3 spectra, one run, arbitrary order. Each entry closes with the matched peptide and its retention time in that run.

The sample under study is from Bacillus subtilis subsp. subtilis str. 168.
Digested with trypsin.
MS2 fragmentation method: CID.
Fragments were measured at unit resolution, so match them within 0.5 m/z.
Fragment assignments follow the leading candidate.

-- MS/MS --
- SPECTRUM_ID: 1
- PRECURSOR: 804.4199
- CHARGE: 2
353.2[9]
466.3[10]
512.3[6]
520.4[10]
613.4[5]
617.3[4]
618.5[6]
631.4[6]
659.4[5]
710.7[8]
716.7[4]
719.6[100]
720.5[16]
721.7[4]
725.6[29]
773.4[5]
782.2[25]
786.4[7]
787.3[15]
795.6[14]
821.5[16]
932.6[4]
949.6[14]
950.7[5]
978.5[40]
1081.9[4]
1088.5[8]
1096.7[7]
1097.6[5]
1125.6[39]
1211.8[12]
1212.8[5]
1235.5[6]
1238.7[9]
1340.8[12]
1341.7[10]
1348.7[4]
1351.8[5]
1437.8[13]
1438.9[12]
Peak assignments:
- 520.4: y4
- 720.5: y6 +AE
- 821.5: y7 +T
- 949.6: y8 +Q
- 1096.7: y9 +F
- 1211.8: y10 +D
- 1340.8: y11 +E
- 1437.8: y12 +P
- 719.6: y12++
- 512.3: b4
- 659.4: b5 +F
- 1088.5: b9
- 1235.5: b10 +F
- 1348.7: b11 +L
- 932.6: y8-NH3
- 710.7: y12-H2O++
- 795.6: parent-H2O++
- 721.7: y6 M+1
- 950.7: y8 M+1
- 1097.6: y9 M+1
- 1212.8: y10 M+1
- 1341.7: y11 M+1
- 1438.9: y12 M+1
Hits:
1. [+57.0215]-LPEDFQTAEFLLK (good, 90%)
RT (min): 123.7

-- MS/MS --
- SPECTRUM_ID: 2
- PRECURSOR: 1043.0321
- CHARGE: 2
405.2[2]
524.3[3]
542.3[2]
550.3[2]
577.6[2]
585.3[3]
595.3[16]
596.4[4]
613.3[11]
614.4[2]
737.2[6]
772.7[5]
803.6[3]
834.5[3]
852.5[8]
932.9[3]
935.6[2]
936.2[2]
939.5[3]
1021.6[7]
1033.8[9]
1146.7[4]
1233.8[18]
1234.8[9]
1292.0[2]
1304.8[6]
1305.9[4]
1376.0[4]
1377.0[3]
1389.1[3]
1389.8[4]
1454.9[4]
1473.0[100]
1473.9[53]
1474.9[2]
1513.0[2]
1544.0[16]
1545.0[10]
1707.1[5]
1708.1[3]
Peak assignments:
- 803.6: y7
- 1033.8: y9 +TE
- 1146.7: y10 +L
- 1233.8: y11 +S
- 1304.8: y12 +A
- 1376.0: y13 +A
- 1473.0: y14 +P
- 737.2: y14++
- 1544.0: y15 +A
- 772.7: y15++
- 1707.1: y16 +Y
- 935.6: y17++ +Y
- 542.3: b5
- 613.3: b6 +A
- 852.5: b9 +PAA
- 939.5: b10 +S
- 1513.0: b15
- 1454.9: y14-H2O
- 524.3: b5-H2O
- 595.3: b6-H2O
- 834.5: b9-H2O
- 585.3: a6
- 614.4: b6 M+1
- 1234.8: y11 M+1
- 1305.9: y12 M+1
- 1377.0: y13 M+1
- 1473.9: y14 M+1
- 1545.0: y15 M+1
- 1708.1: y16 M+1
Hits:
1. GSAYYAPAASLTEMVEAILK (firm, 99%)
RT (min): 151.9

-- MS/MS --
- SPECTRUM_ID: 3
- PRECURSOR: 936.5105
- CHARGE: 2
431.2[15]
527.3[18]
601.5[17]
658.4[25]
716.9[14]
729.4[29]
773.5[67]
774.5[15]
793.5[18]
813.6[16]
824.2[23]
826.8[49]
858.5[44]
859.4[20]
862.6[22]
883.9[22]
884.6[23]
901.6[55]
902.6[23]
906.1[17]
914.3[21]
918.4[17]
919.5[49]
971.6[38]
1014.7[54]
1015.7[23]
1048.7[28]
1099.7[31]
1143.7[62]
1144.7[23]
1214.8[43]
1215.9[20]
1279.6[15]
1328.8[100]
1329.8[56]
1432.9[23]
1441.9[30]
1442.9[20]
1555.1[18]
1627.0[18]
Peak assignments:
- 601.5: y5
- 773.5: y7 +GD
- 901.6: y8 +Q
- 1014.7: y9 +I
- 1143.7: y10 +E
- 1214.8: y11 +A
- 1328.8: y12 +N
- 1441.9: y13 +L
- 1555.1: y14 +L
- 826.8: y15++ +P
- 431.2: b3 +[+57.0215]-YPL
- 658.4: b5 +LN
- 729.4: b6 +A
- 858.5: b7 +E
- 971.6: b8 +I
- 1099.7: b9 +Q
- 1627.0: b14
- 527.3: b4-NH3
- 774.5: y7 M+1
- 859.4: b7 M+1
- 902.6: y8 M+1
- 1015.7: y9 M+1
- 1144.7: y10 M+1
- 1215.9: y11 M+1
- 1329.8: y12 M+1
- 1442.9: y13 M+1
Hits:
1. [+57.0215]-YPLLNAEIQGDELIVK (good, 85%)
RT (min): 124.1